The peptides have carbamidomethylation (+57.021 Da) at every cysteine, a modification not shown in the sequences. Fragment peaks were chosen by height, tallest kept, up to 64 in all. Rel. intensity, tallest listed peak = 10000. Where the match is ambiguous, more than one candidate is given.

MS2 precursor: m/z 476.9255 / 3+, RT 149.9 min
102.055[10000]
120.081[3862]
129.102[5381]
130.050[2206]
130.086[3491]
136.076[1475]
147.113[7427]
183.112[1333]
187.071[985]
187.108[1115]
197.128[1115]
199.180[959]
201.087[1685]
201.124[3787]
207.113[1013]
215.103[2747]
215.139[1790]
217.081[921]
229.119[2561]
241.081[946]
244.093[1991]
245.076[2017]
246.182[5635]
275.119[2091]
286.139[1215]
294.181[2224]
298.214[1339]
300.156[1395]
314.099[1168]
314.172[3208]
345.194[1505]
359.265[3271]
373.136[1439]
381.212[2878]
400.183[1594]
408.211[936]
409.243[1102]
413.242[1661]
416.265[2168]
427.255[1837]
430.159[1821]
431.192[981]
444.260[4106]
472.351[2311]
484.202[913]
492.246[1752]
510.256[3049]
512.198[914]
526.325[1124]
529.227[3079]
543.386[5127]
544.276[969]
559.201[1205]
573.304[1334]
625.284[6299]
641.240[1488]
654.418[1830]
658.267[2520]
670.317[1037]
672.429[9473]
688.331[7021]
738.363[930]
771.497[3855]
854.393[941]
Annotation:
102.055 → imm. E
672.429 → y6
147.113 → y1
246.182 → y2
129.102 → y1-H2O
543.386 → y5
771.497 → y7
130.086 → y1-NH3
359.265 → y3
314.172 → int. EAL
529.227 → b5
215.103 → b2
658.267 → b6
472.351 → y4
427.255 → int. EALI
654.418 → y6-H2O
430.159 → int. DANE
413.242 → int. VEAL
400.183 → b4
641.240 → b6-NH3
373.136 → int. NEE
300.156 → int. VEA
298.214 → int. ALI
286.139 → b3
187.108 → a2
512.198 → b5-NH3
Assignment: VDANEEVEALIVK
Probability: 99%
Next best: n/a
Modifications: none
Elemental formula: C62H105N15O23
Calculated monoisotopic mass: 1427.7508 Da
Matched intensity: 53%
Cleavages seen: 11 of 12
Source protein: Multidrug resistance-associated protein 1 (ABCC1, P33527)
Protein positions: 291-303
Protein's organism: Homo sapiens
Observed mass: 1427.755 Da
Order not fixed by the main ion series: V1-D2

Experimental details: The specimen is from Homo sapiens. Sample details: material: colorectal tissue, microdissected cells (FFPE); clinical group: cancer. Cleavage enzyme: trypsin. Fragmentation mode: HCD.